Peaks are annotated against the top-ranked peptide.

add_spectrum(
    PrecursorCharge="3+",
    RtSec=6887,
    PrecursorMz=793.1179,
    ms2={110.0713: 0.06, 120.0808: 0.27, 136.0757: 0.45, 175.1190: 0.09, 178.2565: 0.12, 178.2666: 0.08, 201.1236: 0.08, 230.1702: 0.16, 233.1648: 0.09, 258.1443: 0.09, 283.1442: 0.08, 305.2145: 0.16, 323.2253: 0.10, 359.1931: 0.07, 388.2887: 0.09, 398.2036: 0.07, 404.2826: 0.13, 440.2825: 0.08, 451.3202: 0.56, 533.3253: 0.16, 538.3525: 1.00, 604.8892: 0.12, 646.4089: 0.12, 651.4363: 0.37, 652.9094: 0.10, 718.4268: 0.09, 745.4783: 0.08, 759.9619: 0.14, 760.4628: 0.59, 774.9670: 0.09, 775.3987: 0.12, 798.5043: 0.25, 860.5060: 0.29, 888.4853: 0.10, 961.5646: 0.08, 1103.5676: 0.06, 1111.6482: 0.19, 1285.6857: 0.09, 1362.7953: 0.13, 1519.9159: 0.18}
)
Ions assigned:
mz,ion
451.3202,y1
538.3525,y2
651.4363,y3
798.5043,y4
961.5646,y5
258.1443,b3
359.1931,b4
775.3987,b8
888.4853,b9
1103.5676,b12
398.2036,b5-H2O
1285.6857,b14-H2O
201.1236,int. VT
120.0808,imm(F)
136.0757,imm(Y)
305.2145,intact tag
Top candidate: TGVTGPYVLGTGLSLYFLSK(tmtpro)
Match probability: 0.99
Modified residues: a TMTpro tag on K20; Molecular formula: C106[13C]7H178N22[15N]2O31; Bond coverage: 10 of 19; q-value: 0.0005; Precursor neutral mass: 2376.332 Da

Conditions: Source organism: Mus musculus. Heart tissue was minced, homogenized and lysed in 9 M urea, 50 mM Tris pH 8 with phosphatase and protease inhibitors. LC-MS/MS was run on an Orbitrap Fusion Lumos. The sample: material: heart. Protease: trypsin. Recorded with HCD fragmentation (instrument: Orbitrap Fusion Lumos).